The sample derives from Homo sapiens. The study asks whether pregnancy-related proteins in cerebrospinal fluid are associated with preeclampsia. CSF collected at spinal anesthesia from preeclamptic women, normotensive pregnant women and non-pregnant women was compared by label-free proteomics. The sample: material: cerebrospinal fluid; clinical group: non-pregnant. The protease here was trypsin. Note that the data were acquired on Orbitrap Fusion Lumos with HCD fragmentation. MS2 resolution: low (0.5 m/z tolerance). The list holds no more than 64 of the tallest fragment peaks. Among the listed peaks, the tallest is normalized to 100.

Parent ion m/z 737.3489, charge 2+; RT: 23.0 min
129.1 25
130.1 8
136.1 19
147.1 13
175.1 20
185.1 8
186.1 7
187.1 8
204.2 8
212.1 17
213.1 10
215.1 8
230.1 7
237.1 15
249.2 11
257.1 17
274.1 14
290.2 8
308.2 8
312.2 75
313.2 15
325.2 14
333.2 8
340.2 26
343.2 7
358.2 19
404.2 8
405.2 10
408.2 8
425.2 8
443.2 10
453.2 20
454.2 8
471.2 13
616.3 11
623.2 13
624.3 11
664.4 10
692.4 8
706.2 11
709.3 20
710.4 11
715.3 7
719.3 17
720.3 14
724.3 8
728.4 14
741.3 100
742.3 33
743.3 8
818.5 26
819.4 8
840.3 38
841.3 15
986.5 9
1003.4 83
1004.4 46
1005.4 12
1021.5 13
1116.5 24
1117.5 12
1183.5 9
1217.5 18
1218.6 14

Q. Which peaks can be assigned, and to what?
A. 175.1 = y1 +R | 312.2 = y2 +H | 741.3 = y6 | 840.3 = y7 +V | 1003.4 = y8 +Y | 1116.5 = y9 +L | 1217.5 = y10 +T | 129.1 = b2 +GA | 257.1 = b3 +Q | 358.2 = b4 +T | 471.2 = b5 +L | 340.2 = b4-H2O | 453.2 = b5-H2O | 616.3 = b6-H2O | 715.3 = b7-H2O | 443.2 = a5 | 728.4 = parent-H2O++ | 136.1 = imm. Y | 742.3 = y6 isotope | 841.3 = y7 isotope | 1004.4 = y8 isotope | 1117.5 = y9 isotope | 1218.6 = y10 isotope

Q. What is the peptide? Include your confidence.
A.
  GAQTLYVPNCDHR	0.99

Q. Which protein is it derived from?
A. Insulin-like growth factor-binding protein 6 (IGFBP6, P24592), residues 181 to 193.

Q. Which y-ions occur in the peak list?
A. y1, y2, y6, y7, y8, y9 and y10.

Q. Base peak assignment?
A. Ion y6 is the peak at m/z 741.3: the last 6 residues (PNCDHR), charge 1+.